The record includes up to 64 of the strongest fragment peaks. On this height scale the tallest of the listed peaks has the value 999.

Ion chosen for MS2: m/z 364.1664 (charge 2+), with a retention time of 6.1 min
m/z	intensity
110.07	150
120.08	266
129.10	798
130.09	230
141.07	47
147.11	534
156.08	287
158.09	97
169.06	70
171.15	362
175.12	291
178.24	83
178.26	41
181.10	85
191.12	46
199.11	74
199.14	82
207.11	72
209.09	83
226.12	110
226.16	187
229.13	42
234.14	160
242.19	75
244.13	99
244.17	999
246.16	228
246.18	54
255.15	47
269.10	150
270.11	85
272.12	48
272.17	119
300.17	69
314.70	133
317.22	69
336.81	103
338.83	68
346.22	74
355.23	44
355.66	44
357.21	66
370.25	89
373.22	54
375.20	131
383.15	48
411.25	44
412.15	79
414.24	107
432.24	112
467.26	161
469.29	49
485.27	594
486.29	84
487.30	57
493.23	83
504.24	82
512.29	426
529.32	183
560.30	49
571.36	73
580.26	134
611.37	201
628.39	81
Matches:
1. FSSGDSK | 98%
Theoretical neutral mass: 726.3184 Da
Precursor mass error: -0.3 ppm
Intensity explained: 24%
Backbone bonds with an ion: 4 of 6
Source protein: Copper amine oxidase-like protein (Moth_2343, Q2RG10)
Protein's organism: Moorella thermoacetica
Precursor neutral mass: 726.318 Da
Explained peaks: 120.08 imm(F) | 129.10 y1-H2O+ | 130.09 y1-NH3+ | 147.11 y1+ | 207.11 a2+ | 234.14 y2+ | 355.66 precursor-NH3++ | 493.23 y5+ | 580.26 y6+

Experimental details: The sample is from Moorella thermoacetica ATCC 39073. Recorded for this sample: strain: ATCC 39073. Digestion was done with trypsin. The peptide ions were fragmented by HCD; the mass spectrometer was Orbitrap Fusion Lumos.